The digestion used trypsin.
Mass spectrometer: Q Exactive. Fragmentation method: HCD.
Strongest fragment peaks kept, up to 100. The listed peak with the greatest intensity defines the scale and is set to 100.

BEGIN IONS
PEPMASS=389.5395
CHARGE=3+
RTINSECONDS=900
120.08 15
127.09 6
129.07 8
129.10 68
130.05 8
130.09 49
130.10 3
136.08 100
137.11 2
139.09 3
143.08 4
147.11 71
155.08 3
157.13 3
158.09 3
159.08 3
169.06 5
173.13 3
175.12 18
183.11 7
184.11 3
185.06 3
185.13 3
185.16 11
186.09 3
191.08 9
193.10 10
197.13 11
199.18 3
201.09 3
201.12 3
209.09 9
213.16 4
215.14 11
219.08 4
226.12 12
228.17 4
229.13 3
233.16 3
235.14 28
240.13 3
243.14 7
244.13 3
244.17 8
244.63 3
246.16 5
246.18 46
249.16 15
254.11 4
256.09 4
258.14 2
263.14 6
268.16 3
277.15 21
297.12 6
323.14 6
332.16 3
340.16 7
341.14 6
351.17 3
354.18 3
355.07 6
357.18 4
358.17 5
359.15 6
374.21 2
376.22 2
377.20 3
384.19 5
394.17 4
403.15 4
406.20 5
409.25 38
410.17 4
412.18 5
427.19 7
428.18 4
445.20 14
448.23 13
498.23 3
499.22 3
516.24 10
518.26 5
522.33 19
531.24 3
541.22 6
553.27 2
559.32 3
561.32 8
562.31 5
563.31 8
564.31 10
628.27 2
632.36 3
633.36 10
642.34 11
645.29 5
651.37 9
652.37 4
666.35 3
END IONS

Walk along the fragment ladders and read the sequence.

A precursor at m/z 389.5395 with charge 3+ means a neutral mass of 1165.597 Da.

y series | from C-terminus | start H2O + H+ (19.018):
y1 147.11: +128.09 = K
y2 246.18: +99.07 = V
y3 409.25: +163.07 = Y
y4 522.33: +113.08 = L/I
y5 651.37: +129.04 = E
End of the y ladder to MH+: 515.23 = residues left unassigned

We read the b series from the N-terminus, starting from a proton (1.007):
b 358.17: +357.16 = residues left unassigned
b 445.20: +87.03 = S
b 516.24: +71.04 = A
b 645.29: +129.05 = E

So far the sequence reads <357.16>SAELYVK, with masses in place of the unread parts. L is written for L/I.

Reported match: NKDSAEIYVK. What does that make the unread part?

357.16: NKD, 357.165 by calculation
The whole peptide comes to 1165.598 Da, against 1165.597 measured.

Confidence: firm
Annotation:
| m/z | ion |
|---|---|
| 129.10 | y1-H2O |
| 130.09 | y1-NH3 |
| 136.08 | imm Y |
| 147.11 | y1 |
| 159.08 | SA internal |
| 201.09 | AE internal |
| 215.14 | EI-CO internal |
| 226.12 | b2-NH3 |
| 228.17 | y2-H2O |
| 235.14 | YV-CO internal |
| 243.14 | EI internal |
| 244.13 | KD internal |
| 246.18 | y2 |
| 249.16 | IY-CO internal |
| 263.14 | YV internal |
| 277.15 | IY internal |
| 340.16 | b3-H2O |
| 341.14 | b3-NH3 |
| 358.17 | b3 |
| 376.22 | IYV internal |
| 403.15 | DSAE internal |
| 406.20 | EIY internal |
| 409.25 | y3 |
| 427.19 | b4-H2O |
| 428.18 | b4-NH3 |
| 445.20 | b4 |
| 498.23 | b5-H2O |
| 499.22 | b5-NH3 |
| 516.24 | b5 |
| 518.26 | y9-NH3²⁺ |
| 522.33 | y4 |
| 628.27 | b6-NH3 |
| 633.36 | y5-H2O |
| 645.29 | b6 |
| 651.37 | y5 |